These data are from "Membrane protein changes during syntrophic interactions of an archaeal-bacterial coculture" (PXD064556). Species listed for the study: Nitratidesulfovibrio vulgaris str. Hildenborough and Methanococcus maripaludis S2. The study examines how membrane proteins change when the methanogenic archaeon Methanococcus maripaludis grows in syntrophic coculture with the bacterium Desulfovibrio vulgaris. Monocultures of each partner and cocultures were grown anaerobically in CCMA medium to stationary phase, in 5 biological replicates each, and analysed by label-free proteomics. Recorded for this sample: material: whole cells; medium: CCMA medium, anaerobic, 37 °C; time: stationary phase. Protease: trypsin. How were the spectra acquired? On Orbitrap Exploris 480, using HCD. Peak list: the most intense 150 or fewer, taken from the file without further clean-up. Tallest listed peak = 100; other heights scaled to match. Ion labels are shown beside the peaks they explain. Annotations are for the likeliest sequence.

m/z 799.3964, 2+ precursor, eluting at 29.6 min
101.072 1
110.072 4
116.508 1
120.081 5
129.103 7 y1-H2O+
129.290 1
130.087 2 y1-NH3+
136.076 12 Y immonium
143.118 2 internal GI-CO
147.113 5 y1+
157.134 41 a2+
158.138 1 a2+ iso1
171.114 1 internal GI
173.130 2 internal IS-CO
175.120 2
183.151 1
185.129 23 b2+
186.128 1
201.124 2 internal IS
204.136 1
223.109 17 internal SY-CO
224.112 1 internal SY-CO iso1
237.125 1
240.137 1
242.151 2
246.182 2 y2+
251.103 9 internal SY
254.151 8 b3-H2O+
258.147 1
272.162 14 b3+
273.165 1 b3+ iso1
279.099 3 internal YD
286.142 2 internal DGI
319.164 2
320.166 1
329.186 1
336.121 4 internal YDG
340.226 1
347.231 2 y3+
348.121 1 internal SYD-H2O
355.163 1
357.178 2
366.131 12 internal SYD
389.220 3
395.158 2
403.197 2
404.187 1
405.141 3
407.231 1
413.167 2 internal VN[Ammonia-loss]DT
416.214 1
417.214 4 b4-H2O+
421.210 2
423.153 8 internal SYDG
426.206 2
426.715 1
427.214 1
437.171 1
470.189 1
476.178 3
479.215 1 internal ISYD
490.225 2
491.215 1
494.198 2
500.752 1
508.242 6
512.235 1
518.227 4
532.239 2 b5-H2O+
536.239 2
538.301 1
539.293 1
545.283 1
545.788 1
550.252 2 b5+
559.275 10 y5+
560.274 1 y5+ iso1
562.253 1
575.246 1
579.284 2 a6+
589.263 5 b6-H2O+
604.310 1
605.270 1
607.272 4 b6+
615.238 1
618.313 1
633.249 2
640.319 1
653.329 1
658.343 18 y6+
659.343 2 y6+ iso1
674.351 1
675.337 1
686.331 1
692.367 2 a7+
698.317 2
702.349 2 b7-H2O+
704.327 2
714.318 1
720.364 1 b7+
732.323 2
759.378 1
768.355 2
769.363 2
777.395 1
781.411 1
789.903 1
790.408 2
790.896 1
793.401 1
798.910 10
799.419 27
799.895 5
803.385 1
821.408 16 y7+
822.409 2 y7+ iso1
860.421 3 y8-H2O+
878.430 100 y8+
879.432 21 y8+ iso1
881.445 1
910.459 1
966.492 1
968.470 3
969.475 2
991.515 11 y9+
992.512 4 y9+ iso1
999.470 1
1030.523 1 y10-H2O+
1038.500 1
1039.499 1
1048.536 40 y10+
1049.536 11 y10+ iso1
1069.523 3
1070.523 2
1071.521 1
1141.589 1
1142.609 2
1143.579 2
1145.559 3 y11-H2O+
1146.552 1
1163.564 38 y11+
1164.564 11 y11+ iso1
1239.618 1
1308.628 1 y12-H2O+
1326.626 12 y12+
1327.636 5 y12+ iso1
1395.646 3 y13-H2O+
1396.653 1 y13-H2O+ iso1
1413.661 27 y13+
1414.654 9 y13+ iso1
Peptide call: AISYDGIGYVN[Ammonia-loss]DTVK [75%]
Neutral mass: 1596.778 Da